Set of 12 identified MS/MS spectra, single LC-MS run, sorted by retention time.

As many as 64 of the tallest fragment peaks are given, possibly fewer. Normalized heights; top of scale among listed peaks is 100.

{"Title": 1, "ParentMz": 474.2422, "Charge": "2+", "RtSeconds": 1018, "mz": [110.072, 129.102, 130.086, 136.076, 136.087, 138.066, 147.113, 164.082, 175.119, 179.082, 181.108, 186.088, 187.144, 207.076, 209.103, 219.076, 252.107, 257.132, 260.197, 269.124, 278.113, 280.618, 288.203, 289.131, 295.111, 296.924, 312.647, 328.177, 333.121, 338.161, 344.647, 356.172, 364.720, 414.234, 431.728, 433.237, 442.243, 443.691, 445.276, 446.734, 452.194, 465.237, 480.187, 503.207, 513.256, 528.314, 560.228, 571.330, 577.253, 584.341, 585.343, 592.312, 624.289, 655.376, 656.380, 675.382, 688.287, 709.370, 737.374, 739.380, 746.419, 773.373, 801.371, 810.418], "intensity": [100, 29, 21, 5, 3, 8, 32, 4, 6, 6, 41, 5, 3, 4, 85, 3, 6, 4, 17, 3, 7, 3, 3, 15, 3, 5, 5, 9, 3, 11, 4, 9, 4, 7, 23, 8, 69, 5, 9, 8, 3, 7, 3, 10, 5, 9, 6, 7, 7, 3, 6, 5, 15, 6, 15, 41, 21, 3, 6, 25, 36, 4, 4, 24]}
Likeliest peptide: HAFM[Oxidation]GQLK
Match probability: 0.99
Chemical formula: C42H66N12O11S
Share of listed intensity explained: 78%
Source protein: 60s ribosomal protein l3 (A0A0F7SSD0)
Protein's organism: Phaffia rhodozyma
Measured neutral mass: 946.470 Da
Peak assignments:
imm(H): 110.072
y1-H2O: 129.102
y1-NH3: 130.086
y1: 147.113
a2: 181.108
int GQ: 186.088
b2: 209.103
b4++: 252.107
y2: 260.197
b5++: 280.618
int FM[Oxidation]: 295.111
a3: 328.177
int M[Oxidation]GQ: 333.121
b3-H2O: 338.161
b6++: 344.647
b3: 356.172
precursor-CH4SO++: 442.243
y4: 445.276
precursor-H2O++: 465.237
int FM[Oxidation]GQ: 480.187
b4: 503.207
y5-CH4SO: 528.314
b5: 560.228
y5: 592.312
b6-CH4SO: 624.289
y6-CH4SO: 675.382
b6: 688.287
b7-CH4SO: 737.374
y6: 739.380
y7-CH4SO: 746.419
a7: 773.373
b7: 801.371
y7: 810.418

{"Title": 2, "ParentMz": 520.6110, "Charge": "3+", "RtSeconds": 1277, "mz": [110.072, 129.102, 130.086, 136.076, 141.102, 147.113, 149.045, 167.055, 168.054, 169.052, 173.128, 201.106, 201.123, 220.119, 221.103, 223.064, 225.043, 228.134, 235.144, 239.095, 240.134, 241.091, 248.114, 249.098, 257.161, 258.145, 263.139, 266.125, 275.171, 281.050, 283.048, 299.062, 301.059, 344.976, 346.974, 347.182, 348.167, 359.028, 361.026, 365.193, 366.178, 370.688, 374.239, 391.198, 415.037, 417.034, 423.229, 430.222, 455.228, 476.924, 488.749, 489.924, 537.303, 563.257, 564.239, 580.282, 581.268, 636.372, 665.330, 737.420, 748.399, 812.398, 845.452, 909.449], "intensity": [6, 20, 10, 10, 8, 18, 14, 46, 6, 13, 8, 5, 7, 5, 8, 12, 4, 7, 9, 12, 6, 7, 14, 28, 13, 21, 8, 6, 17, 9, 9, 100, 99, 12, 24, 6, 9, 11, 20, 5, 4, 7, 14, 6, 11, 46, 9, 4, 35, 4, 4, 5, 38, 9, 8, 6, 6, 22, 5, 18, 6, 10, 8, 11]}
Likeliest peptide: QHVTDK[GG]TVYVQK
Match probability: 0.99
Chemical formula: C68H110N20O22
Share of listed intensity explained: 32%
Source protein: RBR-type E3 ubiquitin transferase (A0A0F7SPN5)
Protein's organism: Phaffia rhodozyma
Measured neutral mass: 1558.811 Da
Peak assignments:
imm(H): 110.072
y1-H2O: 129.102
y1-NH3: 130.086
imm(Y): 136.076
y1: 147.113
b2-H2O: 248.114
b2-NH3: 249.098
y2-H2O: 257.161
y2-NH3: 258.145
b2: 266.125
y2: 275.171
b3-H2O: 347.182
b3-NH3: 348.167
b3: 365.193
y3: 374.239
int YVQ: 391.198
y4: 537.303
b5-H2O: 563.257
b5-NH3: 564.239
b5: 581.268
y5: 636.372
y6: 737.420

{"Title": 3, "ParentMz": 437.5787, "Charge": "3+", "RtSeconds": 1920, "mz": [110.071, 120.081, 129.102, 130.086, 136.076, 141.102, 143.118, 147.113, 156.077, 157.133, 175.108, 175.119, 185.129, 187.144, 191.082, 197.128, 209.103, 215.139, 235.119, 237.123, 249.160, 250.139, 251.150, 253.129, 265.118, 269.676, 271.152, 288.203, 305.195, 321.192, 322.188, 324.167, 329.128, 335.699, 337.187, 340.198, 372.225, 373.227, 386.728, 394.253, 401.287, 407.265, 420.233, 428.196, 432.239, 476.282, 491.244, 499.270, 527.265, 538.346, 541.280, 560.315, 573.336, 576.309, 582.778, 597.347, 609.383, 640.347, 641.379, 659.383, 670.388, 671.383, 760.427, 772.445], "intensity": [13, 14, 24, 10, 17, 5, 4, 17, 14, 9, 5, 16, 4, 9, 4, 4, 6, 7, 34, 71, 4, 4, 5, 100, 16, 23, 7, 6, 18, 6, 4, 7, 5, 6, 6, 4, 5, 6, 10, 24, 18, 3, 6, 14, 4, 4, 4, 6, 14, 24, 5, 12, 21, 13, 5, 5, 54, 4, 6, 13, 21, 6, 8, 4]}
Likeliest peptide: KAIQDNPHLFK
Match probability: 0.90
Chemical formula: C60H95N17O16
Share of listed intensity explained: 12%
Source protein: type I protein arginine methyltransferase (A0A0F7SIC6)
Protein's organism: Phaffia rhodozyma
Measured neutral mass: 1309.714 Da
Peak assignments:
imm(H): 110.071
imm(F): 120.081
y1-H2O: 129.102
y1-NH3: 130.086
y1: 147.113
y5++: 321.192
y3: 407.265
y8-NH3++: 491.244
y5: 641.379
Likely also present: TYAHLLR, charge 2, m/z 437.25; its peaks: y1 175.119, b2 265.118, y2 288.203, y3 401.287, y4 538.346, y5 609.383, y6 772.445

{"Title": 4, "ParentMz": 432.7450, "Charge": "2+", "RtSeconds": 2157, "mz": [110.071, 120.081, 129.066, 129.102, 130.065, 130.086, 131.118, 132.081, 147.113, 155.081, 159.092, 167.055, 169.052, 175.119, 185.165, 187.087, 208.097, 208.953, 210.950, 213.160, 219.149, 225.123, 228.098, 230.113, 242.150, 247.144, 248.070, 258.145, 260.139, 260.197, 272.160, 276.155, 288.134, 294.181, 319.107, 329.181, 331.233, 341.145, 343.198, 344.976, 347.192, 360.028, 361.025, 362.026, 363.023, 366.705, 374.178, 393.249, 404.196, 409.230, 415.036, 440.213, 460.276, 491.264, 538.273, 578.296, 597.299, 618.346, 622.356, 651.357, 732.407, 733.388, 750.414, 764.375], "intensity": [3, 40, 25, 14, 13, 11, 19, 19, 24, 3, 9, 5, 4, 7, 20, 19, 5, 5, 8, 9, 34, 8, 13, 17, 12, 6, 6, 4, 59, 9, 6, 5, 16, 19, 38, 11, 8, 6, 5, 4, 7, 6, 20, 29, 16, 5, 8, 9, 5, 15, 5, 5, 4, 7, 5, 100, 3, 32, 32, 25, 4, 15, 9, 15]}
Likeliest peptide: FVSALAEK
Match probability: 0.99
Chemical formula: C40H65N9O12
Share of listed intensity explained: 21%
Source protein: 60s ribosomal protein l28 (A0A0F7SY71)
Protein's organism: Phaffia rhodozyma
Measured neutral mass: 863.475 Da
Peak assignments:
imm(F): 120.081
y1-H2O: 129.102
y1-NH3: 130.086
y1: 147.113
a2: 219.149
b2: 247.144
y2-H2O: 258.145
y2: 276.155
y3-H2O: 329.181
y3: 347.192
y4: 460.276
y6: 618.346
Likely also present: TWSC[Carbamidomethyl]AIK, charge 2, m/z 433.22; its peaks: y2 260.197, b2 288.134, y3 331.233, y4 491.264, y5 578.296, y6 764.375

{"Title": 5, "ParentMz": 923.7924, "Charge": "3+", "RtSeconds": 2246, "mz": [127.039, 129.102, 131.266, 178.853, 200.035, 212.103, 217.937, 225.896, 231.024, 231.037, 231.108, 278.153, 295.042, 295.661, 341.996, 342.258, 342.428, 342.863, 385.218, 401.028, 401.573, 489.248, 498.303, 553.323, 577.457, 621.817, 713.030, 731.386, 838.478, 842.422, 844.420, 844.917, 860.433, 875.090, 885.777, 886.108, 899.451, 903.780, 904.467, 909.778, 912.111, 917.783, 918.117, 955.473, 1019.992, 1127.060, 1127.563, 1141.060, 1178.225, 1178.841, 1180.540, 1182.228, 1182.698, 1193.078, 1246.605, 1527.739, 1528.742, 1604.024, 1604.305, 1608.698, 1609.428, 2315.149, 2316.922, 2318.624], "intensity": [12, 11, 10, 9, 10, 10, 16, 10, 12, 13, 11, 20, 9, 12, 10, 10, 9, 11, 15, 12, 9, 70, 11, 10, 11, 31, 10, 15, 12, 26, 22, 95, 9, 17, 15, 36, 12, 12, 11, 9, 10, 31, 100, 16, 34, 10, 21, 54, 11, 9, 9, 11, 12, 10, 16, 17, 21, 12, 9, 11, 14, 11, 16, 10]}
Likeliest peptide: RVELPAATSSSGGQADRPEEK[GG]PNMK
Match probability: 0.90
Chemical formula: C113H189N37O42S
Share of listed intensity explained: 46%
Source protein: Uncharacterized conserved protein (A0A0F7STY0)
Protein's organism: Phaffia rhodozyma
Measured neutral mass: 2768.355 Da
Peak assignments:
y1-H2O: 129.102
int PN: 212.103
y2: 278.153
b3: 385.218
y4: 489.248
b4: 498.303
y9++: 621.817
y5: 731.386
b8: 838.478
b17++: 842.422
y6: 860.433
precursor-H2O+++: 917.783
precursor-NH3+++: 918.117
b19++: 955.473
b20++: 1019.992
b21++: 1141.060
y22++: 1193.078
b23++: 1246.605
b16: 1527.739
b16 isotope: 1528.742

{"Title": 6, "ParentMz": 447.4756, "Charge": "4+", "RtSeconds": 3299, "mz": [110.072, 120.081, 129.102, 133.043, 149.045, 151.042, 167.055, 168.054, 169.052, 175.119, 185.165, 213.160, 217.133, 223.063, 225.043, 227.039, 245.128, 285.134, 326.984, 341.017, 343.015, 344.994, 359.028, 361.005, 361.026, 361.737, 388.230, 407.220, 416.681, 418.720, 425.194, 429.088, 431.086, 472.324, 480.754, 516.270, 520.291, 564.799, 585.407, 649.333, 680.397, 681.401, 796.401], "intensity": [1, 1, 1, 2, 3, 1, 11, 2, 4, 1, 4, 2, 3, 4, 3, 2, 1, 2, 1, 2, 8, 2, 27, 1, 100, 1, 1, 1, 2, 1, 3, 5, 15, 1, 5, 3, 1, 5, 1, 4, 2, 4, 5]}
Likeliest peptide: HFLTC[Carbamidomethyl]PAFGRPDAAAR
Match probability: 0.90
Chemical formula: C79H119N25O21S
Share of listed intensity explained: 11%
Source protein: Related to 2-hydroxy-3-oxopropionate reductase (A0A0F7SP91)
Protein's organism: Phaffia rhodozyma
Measured neutral mass: 1785.873 Da
Peak assignments:
imm(H): 110.072
imm(F): 120.081
imm(C(cam)): 133.043
y1: 175.119
b2: 285.134
y4: 388.230
y8++: 407.220
y9++: 480.754
y10++: 516.270
y11++: 564.799
y8-NH3: 796.401

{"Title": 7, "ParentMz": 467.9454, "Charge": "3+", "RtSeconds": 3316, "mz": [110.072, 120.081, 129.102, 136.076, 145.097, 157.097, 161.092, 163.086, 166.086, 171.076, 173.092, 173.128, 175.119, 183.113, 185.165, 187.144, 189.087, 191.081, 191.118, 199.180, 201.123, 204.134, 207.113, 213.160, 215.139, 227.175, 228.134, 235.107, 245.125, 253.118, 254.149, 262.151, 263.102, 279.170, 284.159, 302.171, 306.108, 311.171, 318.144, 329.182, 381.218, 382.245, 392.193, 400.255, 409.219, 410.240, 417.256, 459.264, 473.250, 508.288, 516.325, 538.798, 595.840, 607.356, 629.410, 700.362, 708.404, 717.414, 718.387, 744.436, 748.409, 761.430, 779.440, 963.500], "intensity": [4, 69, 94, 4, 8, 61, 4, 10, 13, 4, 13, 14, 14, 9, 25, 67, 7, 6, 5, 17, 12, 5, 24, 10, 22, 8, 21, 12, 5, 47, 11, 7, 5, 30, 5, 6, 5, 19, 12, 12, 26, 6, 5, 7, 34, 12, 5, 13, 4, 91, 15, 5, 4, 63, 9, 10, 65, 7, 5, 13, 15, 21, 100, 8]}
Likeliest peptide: VLIINTPHNPVGK
Match probability: 0.90
Chemical formula: C64H108N18O17
Share of listed intensity explained: 14%
Source protein: 1-aminocyclopropane-1-carboxylate synthase, and related proteins (A0A0F7SGE6)
Protein's organism: Phaffia rhodozyma
Measured neutral mass: 1400.814 Da
Peak assignments:
imm(H): 110.072
y1-H2O: 129.102
a2: 185.165
y2: 204.134
b2: 213.160
y4-H2O: 382.245
y4: 400.255
y9-H2O++: 473.250
y10++: 538.798
y7: 748.409
y9: 963.500
Likely also present: GVATVVFSR, charge 2, m/z 468.27; its peaks: b2 157.097, y1 175.119, b3 228.134, y2 262.151, b4 329.182, y3 409.219, y4 508.288, y5 607.356, y6 708.404, y7 779.440

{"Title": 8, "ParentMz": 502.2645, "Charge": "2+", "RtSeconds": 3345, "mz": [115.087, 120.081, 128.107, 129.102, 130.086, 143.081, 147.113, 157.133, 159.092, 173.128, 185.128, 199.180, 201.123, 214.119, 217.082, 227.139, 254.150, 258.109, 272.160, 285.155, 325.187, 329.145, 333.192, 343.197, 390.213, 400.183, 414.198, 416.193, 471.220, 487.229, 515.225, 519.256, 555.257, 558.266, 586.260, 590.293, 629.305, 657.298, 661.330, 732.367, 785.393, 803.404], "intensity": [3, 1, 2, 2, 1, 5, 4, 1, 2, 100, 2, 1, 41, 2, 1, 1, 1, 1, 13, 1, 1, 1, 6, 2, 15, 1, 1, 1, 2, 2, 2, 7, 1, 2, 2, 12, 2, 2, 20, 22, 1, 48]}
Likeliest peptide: SLAAAAEGWK
Match probability: 0.99
Chemical formula: C45H70N12O14
Share of listed intensity explained: 92%
Source protein: HMG box-containing protein (A0A0F7SJB8)
Protein's organism: Phaffia rhodozyma
Measured neutral mass: 1002.514 Da
Peak assignments:
int AA-CO: 115.087
y1-H2O: 129.102
y1-NH3: 130.086
int AA: 143.081
y1: 147.113
int LA-CO: 157.133
imm(W): 159.092
a2: 173.128
int LA: 185.128
b2: 201.123
int AAA: 214.119
b3-H2O: 254.150
int AEG: 258.109
b3: 272.160
int AAAA: 285.155
b4-H2O: 325.187
int AAEG: 329.145
y2: 333.192
b4: 343.197
y3: 390.213
y4: 519.256
y5: 590.293
y6: 661.330
y7: 732.367
y8-H2O: 785.393
y8: 803.404

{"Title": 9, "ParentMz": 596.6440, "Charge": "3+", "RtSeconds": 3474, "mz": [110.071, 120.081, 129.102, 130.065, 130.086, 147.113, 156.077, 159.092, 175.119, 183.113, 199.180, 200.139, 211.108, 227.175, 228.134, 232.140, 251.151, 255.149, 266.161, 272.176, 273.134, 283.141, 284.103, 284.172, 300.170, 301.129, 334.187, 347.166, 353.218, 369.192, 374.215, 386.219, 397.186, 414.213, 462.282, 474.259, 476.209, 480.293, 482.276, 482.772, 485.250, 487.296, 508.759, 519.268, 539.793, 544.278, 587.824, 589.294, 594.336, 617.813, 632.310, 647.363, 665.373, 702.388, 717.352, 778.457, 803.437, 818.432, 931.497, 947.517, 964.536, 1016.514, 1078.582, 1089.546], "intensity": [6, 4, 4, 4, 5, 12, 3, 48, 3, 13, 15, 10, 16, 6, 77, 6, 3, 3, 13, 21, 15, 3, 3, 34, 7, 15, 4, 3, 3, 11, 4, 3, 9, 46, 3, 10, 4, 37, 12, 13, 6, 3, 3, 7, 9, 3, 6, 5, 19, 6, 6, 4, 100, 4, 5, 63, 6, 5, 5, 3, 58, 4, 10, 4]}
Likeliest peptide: LHAFYPQGATSQIAQR
Match probability: 0.90
Chemical formula: C80H122N24O23
Share of listed intensity explained: 5%
Source protein: von willebrand type a domain containing protein (A0A0F7SVX7)
Protein's organism: Phaffia rhodozyma
Measured neutral mass: 1786.910 Da
Peak assignments:
imm(H): 110.071
imm(F): 120.081
y1: 175.119
b2: 251.151
y3: 374.215
y4: 487.296
y6: 702.388
y7: 803.437
y9: 931.497
Likely also present: INWIANPVHK, charge 2, m/z 596.34; its peaks: y1 147.113, b2 228.134, y2 284.172, b3 414.213, y4 480.293, y5 594.336, y6 665.373, y7 778.457, y8 964.536, y9 1078.582

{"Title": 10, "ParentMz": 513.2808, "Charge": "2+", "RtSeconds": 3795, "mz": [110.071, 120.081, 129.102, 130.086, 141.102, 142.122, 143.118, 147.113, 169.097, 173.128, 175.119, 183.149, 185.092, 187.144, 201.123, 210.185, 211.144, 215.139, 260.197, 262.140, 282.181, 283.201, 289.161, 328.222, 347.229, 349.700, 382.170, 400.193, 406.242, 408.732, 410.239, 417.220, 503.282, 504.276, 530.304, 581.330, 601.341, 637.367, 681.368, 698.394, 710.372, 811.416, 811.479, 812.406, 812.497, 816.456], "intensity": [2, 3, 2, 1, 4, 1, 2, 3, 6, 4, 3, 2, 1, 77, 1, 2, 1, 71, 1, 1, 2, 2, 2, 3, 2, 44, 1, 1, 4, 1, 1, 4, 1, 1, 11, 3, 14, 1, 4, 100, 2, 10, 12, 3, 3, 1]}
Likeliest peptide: TLTESFSLK
Match probability: 0.99
Chemical formula: C46H76N10O16
Share of listed intensity explained: 43%
Source protein: Pre-mrna-processing-splicing factor (A0A0F7STH4)
Protein's organism: Phaffia rhodozyma
Measured neutral mass: 1024.547 Da
Peak assignments:
imm(F): 120.081
y1-H2O: 129.102
y1-NH3: 130.086
y1: 147.113
int SL-CO: 173.128
a2: 187.144
int SL: 201.123
b2: 215.139
y2: 260.197
y3: 347.229
precursor-H2O++: 504.276
y5: 581.330
y6: 710.372
y7: 811.416
Likely also present: TLLPALQNR, charge 2, m/z 513.31; its peaks: y1 175.119, y2 289.161, b3 328.222, y3 417.220, y4 530.304, y5 601.341, y6 698.394, y7 811.479

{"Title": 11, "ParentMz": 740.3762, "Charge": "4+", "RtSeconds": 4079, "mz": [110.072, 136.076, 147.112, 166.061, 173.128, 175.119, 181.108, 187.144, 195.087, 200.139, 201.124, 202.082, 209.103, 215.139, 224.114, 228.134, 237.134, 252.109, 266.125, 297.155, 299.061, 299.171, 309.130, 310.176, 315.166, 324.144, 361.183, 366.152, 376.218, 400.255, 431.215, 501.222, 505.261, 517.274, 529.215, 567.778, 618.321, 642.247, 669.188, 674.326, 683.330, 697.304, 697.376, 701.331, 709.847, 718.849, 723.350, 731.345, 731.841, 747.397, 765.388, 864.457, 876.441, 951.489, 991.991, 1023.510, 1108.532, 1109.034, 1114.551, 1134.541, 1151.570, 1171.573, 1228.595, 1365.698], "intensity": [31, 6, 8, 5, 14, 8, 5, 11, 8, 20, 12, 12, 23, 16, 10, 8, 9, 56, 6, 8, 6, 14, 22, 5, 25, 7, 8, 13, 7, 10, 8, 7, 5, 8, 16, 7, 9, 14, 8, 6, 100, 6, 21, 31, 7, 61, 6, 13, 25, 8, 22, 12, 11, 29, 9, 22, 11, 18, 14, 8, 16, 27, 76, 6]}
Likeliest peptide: ISNITLTPGHDGTQSATIQFEK[GG]ESAAK
Match probability: 0.90
Chemical formula: C126H204N36O46
Share of listed intensity explained: 23%
Source protein: RNA recognition motif domain (A0A0F7SIF5)
Protein's organism: Phaffia rhodozyma
Measured neutral mass: 2957.476 Da
Peak assignments:
imm(H): 110.072
y1: 147.112
a2: 173.128
y2-H2O: 200.139
b2: 201.124
b3-H2O: 297.155
b3: 315.166
y4: 376.218
y5: 505.261
y9-NH3++: 567.778
b14-NH3++: 709.847
y6: 747.397
y7: 876.441
y8: 1023.510
y20++: 1108.532
y20++ isotope: 1109.034
y9-NH3: 1134.541
y9: 1151.570
y11: 1365.698

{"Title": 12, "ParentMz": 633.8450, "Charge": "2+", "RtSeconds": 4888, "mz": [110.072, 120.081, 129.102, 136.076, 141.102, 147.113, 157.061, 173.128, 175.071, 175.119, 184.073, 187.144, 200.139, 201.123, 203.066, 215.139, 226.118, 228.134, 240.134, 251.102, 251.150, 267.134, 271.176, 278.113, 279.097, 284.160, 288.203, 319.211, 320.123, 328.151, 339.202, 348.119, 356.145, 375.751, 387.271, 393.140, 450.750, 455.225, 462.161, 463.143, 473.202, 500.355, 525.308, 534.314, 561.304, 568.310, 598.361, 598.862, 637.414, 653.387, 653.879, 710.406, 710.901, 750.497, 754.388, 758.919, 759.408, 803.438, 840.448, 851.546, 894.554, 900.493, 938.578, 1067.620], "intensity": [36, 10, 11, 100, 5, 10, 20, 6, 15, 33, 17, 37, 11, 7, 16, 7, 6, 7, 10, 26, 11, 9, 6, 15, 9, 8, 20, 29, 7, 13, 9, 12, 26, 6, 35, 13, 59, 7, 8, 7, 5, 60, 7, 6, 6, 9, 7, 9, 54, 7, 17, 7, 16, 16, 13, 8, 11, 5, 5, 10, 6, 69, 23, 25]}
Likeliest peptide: [Gln->pyro-Glu]-QAALPK[GG]DLWK
Match probability: 0.90
Chemical formula: C59H91N15O16
Share of listed intensity explained: 15%
Source protein: FYVE finger containing protein (A0A0F7SFR2)
Protein's organism: Phaffia rhodozyma
Measured neutral mass: 1265.675 Da
Peak assignments:
y1-H2O: 129.102
y1: 147.113
a3: 226.118
y6++: 450.750
y4: 561.304
y5: 803.438
y6: 900.493

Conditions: The sample analysed here came from Phaffia rhodozyma. Sample details: strain: CBS 6938; genotype: wild type; material: cells; time: 12 h culture; extract: K-ε-GG ubiquitin remnant peptide enrichment. The proteins were cleaved with trypsin. The instrument in this experiment was Q Exactive HF-X; ions were fragmented by HCD.